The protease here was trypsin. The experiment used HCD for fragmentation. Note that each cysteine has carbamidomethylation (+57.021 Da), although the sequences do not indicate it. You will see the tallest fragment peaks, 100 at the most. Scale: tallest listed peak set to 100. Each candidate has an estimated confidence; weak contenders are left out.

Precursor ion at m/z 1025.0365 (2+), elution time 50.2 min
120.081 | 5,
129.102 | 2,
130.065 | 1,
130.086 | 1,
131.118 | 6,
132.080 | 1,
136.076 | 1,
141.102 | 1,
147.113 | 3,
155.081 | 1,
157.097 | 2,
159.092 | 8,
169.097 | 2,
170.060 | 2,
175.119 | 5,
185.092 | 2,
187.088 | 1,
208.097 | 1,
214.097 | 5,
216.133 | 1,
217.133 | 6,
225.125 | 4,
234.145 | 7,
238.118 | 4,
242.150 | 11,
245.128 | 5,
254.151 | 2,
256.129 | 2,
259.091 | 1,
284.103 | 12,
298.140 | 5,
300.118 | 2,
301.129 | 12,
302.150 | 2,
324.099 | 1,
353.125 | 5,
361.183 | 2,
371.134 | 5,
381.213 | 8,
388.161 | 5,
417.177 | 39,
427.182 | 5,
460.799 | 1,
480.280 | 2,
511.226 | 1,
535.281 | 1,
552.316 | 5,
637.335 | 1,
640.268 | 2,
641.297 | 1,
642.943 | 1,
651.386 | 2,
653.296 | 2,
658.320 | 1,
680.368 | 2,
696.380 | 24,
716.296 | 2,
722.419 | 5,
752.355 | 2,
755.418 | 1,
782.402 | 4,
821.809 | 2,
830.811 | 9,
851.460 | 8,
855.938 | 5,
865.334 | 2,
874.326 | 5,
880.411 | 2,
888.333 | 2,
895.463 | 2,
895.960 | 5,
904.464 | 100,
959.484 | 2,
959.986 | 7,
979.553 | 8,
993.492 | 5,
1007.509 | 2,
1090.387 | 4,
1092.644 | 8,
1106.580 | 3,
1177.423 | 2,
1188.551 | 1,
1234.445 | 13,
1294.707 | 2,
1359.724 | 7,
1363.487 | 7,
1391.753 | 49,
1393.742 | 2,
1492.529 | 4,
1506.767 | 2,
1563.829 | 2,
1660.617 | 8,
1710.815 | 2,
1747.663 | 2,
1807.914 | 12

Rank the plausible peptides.
LQPFGDPSDLKEAVTYIR [very high, 99%]

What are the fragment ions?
{"120.081": "immonium F", "136.076": "immonium Y", "157.097": "int(PS-CO)", "175.119": "y1", "185.092": "int(PS)", "217.133": "int(PF-CO)", "225.125": "b2-NH3", "242.150": "b2", "245.128": "int(PF)", "300.118": "int(DPS)", "302.150": "int(PFG)", "417.177": "int(PFGD)", "535.281": "y4-NH3", "552.316": "y4", "641.297": "b6-NH3", "651.386": "y5", "658.320": "b6", "696.380": "y12++", "722.419": "y6", "782.402": "y14++", "851.460": "y7", "855.938": "y15++", "895.463": "y16-H2O++", "895.960": "y16-NH3++", "904.464": "y16++", "959.484": "y17-H2O++", "959.986": "y17-NH3++", "979.553": "y8", "1092.644": "y9", "1294.707": "y11", "1391.753": "y12", "1506.767": "y13", "1807.914": "y16"}

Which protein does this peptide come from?
Protein ABHD15 (ABHD15, Q6UXT9), residues 206 to 223.

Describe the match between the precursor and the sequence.
Since the calculated m/z is 1025.0362, the error works out to +0.3 ppm.

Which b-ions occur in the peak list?
b2 and b6.